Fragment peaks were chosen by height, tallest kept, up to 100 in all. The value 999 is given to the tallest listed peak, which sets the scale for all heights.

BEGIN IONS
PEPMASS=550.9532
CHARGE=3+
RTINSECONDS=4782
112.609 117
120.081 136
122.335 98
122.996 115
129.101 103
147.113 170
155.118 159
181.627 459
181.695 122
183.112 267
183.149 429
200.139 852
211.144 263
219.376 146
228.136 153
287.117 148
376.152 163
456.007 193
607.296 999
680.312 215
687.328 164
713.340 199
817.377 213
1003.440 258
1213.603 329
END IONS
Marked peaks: 147.113 [y1 +K], 680.312 [y6], 817.377 [y7 +H], 1003.440 [y8 +W], 1213.603 [y10 +PL], 607.296 [y10++], 228.136 [b2 +NL], 200.139 [a2], 183.149 [int(LP-CO)], 211.144 [int(LP)]
Call: NLPLPLWHSSEETK, 0.90
Mods: none
Formula: C75H115N19O23
Calculated monoisotopic mass: 1649.8413 Da
Measured neutral mass: 1649.838 Da
Cleavage: one end was not made by the enzyme

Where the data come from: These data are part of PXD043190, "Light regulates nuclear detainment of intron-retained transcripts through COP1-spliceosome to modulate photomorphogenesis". The sample derives from Arabidopsis thaliana. Recorded for this sample: genotype: DCS2 overexpression (YFP tag); treatment: immunoprecipitation bait DCS2 (YFP tag). The protease here was trypsin. MS2 spectra: HCD, acquired on Orbitrap Fusion.